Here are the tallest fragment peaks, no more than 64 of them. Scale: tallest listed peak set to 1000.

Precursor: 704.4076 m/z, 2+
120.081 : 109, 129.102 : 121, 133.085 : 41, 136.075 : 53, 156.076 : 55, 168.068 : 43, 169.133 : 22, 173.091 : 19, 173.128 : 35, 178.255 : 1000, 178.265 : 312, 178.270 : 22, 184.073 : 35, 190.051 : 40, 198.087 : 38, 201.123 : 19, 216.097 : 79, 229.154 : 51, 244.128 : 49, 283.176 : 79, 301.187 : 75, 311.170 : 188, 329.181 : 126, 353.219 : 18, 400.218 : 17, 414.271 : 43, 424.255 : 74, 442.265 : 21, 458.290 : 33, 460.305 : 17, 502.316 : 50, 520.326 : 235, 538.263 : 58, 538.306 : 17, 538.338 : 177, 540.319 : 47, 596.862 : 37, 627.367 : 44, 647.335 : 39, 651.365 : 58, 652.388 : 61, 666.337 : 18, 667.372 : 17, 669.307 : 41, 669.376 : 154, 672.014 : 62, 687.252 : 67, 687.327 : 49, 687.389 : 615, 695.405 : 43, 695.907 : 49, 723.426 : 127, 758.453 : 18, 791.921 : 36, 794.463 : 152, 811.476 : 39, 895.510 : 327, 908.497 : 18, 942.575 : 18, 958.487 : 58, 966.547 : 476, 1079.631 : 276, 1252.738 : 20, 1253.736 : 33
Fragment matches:
* 156.076 = y1 +H
* 652.388 = y5
* 723.426 = y6 +A
* 794.463 = y7 +A
* 895.510 = y8 +T
* 966.547 = y9 +A
* 1079.631 = y10 +L
* 540.319 = y10++
* 596.862 = y11++ +I
* 216.097 = b3 +GAS
* 329.181 = b4 +I
* 442.265 = b5 +L
* 1252.738 = b13
* 198.087 = b3-H2O
* 311.170 = b4-H2O
* 424.255 = b5-H2O
* 667.372 = b8-H2O
* 301.187 = a4
* 414.271 = a5
* 695.405 = precursor-H2O++
* 244.128 = ATA internal
* 695.907 = precursor-H2O++ isotope
Putative IDs: {"GASILATAANLLRH": "almost certain, 99%"}
Modified residues: none | Molecular formula: C61H106N20O18 | Calculated monoisotopic mass: 1406.7994 Da | Bond coverage: 8 of 13 | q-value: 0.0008 | Species: Homo sapiens | Neutral mass: 1406.801 Da | Stretches of unproven order: G1-S3, N10-R13

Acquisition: The material is from Homo sapiens. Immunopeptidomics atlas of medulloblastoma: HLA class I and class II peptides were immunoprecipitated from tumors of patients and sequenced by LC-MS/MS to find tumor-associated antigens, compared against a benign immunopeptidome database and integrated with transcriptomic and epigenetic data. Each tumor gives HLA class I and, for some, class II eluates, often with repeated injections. Recorded for this sample: material: brain tumor tissue; clinical group: medulloblastoma; extract: HLA class II immunoprecipitation (Tü39 and L243). Digestion enzyme: none used. These are HCD spectra acquired on Orbitrap Fusion Lumos.